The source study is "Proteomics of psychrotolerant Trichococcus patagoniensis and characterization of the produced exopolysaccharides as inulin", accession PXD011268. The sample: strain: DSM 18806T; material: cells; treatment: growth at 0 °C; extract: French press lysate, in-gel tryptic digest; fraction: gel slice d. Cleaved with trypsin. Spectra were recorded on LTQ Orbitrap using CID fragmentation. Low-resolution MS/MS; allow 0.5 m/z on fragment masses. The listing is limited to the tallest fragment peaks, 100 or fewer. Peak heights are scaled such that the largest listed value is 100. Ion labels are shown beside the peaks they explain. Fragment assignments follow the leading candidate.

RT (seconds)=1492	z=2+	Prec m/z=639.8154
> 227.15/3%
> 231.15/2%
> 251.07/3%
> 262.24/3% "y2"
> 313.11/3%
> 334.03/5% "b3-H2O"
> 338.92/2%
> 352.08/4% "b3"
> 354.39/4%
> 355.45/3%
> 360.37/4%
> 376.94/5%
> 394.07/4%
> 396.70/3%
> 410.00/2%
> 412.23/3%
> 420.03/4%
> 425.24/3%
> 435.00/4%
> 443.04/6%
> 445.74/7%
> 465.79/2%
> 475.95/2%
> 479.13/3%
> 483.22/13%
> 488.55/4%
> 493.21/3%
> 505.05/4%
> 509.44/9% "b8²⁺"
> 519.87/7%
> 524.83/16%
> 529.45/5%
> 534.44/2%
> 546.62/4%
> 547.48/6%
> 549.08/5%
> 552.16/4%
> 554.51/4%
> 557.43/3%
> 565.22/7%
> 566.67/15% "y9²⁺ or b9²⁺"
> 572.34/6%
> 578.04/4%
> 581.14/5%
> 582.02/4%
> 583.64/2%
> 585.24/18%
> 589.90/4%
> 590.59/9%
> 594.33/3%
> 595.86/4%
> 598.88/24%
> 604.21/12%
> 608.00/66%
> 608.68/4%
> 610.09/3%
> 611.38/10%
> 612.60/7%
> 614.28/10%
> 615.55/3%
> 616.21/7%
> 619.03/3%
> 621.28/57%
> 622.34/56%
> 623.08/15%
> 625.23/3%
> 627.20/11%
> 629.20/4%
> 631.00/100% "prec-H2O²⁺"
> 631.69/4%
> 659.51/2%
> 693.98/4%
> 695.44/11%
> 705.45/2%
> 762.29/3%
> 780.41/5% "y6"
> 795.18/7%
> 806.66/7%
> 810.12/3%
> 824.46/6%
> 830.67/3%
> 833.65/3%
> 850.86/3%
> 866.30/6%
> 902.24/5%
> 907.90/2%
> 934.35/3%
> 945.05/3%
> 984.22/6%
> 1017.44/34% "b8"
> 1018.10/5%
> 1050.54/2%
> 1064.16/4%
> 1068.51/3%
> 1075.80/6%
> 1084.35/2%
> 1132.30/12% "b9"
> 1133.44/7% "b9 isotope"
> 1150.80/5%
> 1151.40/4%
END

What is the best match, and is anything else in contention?
M[Oxidation]FGFFKKDDK (98%)

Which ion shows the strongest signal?
The ion prec-H2O²⁺ gives the peak at m/z 631.00; it corresponds to the whole peptide after loss of water.

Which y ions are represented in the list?
y2 and y6.

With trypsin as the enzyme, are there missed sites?
2 altogether: after K6 and K7.